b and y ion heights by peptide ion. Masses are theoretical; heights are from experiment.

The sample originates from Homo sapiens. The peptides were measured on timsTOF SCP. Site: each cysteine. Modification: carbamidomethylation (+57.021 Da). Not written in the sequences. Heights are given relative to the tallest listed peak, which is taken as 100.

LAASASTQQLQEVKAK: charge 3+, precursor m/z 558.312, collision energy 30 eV
218.1499;42 y2
256.1656;47 b3
343.1976;100 b4
346.2449;53 y3
414.2347;24 b5
445.3133;40 y4
472.2822;7 y8++
501.2667;39 b6
536.3115;52 y9++
574.3559;63 y5
586.8353;73 y10++
630.3513;71 y11++
665.8699;30 y12++
702.4145;46 y6
709.3859;58 y13++
744.9045;61 y14++
780.4230;39 y15++
815.4985;38 y7
858.4316;19 b9
943.5571;69 y8
1172.6633;35 y10

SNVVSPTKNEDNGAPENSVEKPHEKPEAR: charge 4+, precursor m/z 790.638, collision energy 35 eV
301.1506;81 b3
400.2191;88 b4
433.7276;34 y7++
472.2514;69 y4
487.2511;27 b5
584.3038;26 b6
600.3464;53 y5
660.3569;100 y11++
760.8944;71 y13++
873.9421;100 y15++
963.5007;67 y8
1056.5320;25 b10
1091.5956;55 y9
1342.6233;58 b13

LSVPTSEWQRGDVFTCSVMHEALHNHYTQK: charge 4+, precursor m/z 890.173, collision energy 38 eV
201.1234;89 b2
376.2191;66 y3
464.2252;26 y7++
539.2824;74 y4
676.3413;81 y5
754.8568;100 y12++
790.3842;64 y6
927.4431;61 y7
927.9224;65 y15++
1051.9803;81 y17++
1224.0596;55 b21++

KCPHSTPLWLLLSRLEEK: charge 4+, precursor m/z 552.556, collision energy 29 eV
305.6419;54 b5++
405.1980;24 y3
437.7533;100 y7++
494.2953;41 y8++
523.2446;27 b4
550.8373;72 y9++
554.2739;76 b9++
643.8770;48 y10++
700.4190;71 y11++
711.3243;47 b6
748.9454;18 y12++
761.4152;45 y6
808.3770;16 b7
874.4993;46 y7
987.5833;34 y8
1100.6674;25 y9
1286.7467;33 y10

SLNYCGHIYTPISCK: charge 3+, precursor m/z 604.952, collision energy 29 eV
302.6598;29 y5++
307.1435;30 y2
315.1663;29 b3
353.1836;27 y6++
394.1755;100 y3
507.2596;19 y4
559.7868;36 y9++
604.3123;63 y5
668.3129;28 y11++
705.3600;15 y6
749.8445;34 y12++
806.8660;26 y13++
868.4233;21 y7
945.4247;24 b8
981.5074;17 y8
1108.4880;23 b9
1118.5663;11 y9

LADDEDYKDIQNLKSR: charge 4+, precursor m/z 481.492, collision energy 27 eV
262.1510;19 y2
300.1554;67 b3
373.2194;8 y6++
390.2459;100 y3
429.7614;87 y7++
487.2749;28 y8++
503.3300;38 y4
551.3224;68 y9++
617.3729;83 y5
632.8541;66 y10++
745.4315;75 y6
754.8888;64 y12++
812.4023;58 y13++
858.5156;77 y7
874.9205;66 b15++
973.5425;41 y8
1101.6375;36 y9

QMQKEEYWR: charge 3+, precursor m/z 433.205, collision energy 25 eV
262.6344;50 y3++
361.1983;63 y2
455.7245;100 y6++
524.2616;57 y3
562.2475;54 b8++
653.3042;55 y4
782.3468;83 y5
910.4418;58 y6
1038.5004;57 y7

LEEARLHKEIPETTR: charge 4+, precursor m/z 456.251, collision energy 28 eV
302.1585;87 y5++
377.2143;71 y3
487.2693;47 y8++
489.2800;72 b8++
506.2569;51 y4
553.8013;42 b9++
555.7988;53 y9++
599.3148;33 b5
603.3097;100 y5
610.3433;34 b10++
716.3937;28 y6
845.4363;59 y7
977.5527;29 b8

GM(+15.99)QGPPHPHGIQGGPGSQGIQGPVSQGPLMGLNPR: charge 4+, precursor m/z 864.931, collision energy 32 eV
272.1717;47 y2
386.2146;52 y3
390.1442;72 b4
449.2524;54 y8++
477.7631;100 y9++
541.7924;50 y10++
556.3202;55 y5
585.3084;71 y11++
627.2958;74 b12++
655.8066;47 b13++
683.3690;65 y13++
684.3173;48 b14++
687.3607;43 y6
711.8798;59 y14++
721.3086;33 b7
775.9090;20 y15++
868.8997;33 b18++
897.4105;59 b19++
897.4975;20 y8
953.9525;49 b20++
954.5189;59 y9
1017.9818;63 b21++
1046.4926;61 b22++
1082.5775;28 y10
1280.6091;51 b27++

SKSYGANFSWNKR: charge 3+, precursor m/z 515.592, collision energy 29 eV
303.2139;26 y2
345.6877;93 y5++
417.2568;41 y3
419.2219;56 y6++
466.2296;48 b4
476.2434;39 y7++
540.2727;27 y9++
594.2882;48 b6
603.3362;82 y4
621.8044;100 y10++
665.3204;43 y11++
690.3682;68 y5
708.3311;14 b7
729.3679;15 y12++
837.4366;30 y6
855.3995;42 b8
951.4796;6 y7
1022.5167;16 y8
1079.5381;50 y9

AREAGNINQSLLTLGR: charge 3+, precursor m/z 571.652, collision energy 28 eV
228.1455;23 b2
232.1404;59 y2
345.2245;100 y3
428.2252;58 b4
446.2722;43 y4
477.7412;80 b9++
485.2467;21 b5
521.2573;72 b10++
559.3562;93 y5
599.2896;84 b6
672.4403;43 y6
712.3737;42 b7
759.4723;50 y7
769.9179;36 b15++
826.4166;45 b8
1154.5913;30 b11

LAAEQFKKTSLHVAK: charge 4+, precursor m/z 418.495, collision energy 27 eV
284.1843;54 y5++
317.2183;58 y3
442.2716;74 y8++
454.2773;45 y4
506.3191;47 y9++
567.3613;44 y5
609.3481;31 b11++
643.8826;92 y11++
654.3933;42 y6
708.4039;68 y12++
755.4410;56 y7
883.5359;100 y8
1017.5728;8 b9